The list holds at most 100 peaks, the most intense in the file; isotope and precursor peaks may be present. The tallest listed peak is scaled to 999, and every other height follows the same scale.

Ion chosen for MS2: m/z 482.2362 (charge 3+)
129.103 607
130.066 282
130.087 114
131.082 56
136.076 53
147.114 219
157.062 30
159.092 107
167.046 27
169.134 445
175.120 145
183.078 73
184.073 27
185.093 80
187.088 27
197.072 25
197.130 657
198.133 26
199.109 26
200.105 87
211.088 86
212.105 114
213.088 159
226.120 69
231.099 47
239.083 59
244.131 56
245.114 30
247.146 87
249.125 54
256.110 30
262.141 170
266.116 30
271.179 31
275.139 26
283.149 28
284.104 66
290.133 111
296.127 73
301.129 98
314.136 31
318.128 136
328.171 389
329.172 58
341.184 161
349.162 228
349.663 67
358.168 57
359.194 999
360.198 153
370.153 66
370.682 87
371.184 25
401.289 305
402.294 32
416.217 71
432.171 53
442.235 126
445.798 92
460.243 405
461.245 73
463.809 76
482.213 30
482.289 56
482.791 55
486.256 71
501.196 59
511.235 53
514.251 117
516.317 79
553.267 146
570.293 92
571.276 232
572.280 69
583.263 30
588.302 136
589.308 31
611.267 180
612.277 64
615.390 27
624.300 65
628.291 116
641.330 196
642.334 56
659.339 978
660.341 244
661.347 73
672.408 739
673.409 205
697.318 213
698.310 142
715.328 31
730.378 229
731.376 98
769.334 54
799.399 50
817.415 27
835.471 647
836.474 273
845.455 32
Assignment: PVMWNSAAQTPDK - 0.99
Calculated monoisotopic mass: 1443.6816 Da | Backbone bonds with an ion: 11 of 12
Matched peaks:
147.114: y1
262.141: y2
359.194: y3
460.243: y4
588.302: y5
659.339: y6
730.378: y7
817.415: y8
197.130: b2
328.171: b3
514.251: b4
628.291: b5
715.328: b6
129.103: y1-H2O
130.087: y1-NH3
244.131: y2-H2O
245.114: y2-NH3
341.184: y3-H2O
442.235: y4-H2O
570.293: y5-H2O
571.276: y5-NH3
641.330: y6-H2O
799.399: y8-H2O
611.267: b5-NH3
697.318: b6-H2O
769.334: b7-NH3
169.134: a2
486.256: a4
185.093: internal PD-CO
199.109: internal TP
200.105: internal AQ
213.088: internal PD
290.133: internal MW-CO
296.127: internal TPD-H2O
301.129: internal WN
314.136: internal TPD
318.128: internal MW
432.171: internal MWN
159.092: W immonium
198.133: b2 isotope
329.172: b3 isotope
360.198: y3 isotope
461.245: y4 isotope
572.280: y5-NH3 isotope
589.308: y5 isotope
642.334: y6-H2O isotope
660.341: y6 isotope
661.347: y6 2nd isotope
731.376: y7 isotope

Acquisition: Derived from Homo sapiens. The proteins had been digested by trypsin. Which fragmentation method? HCD.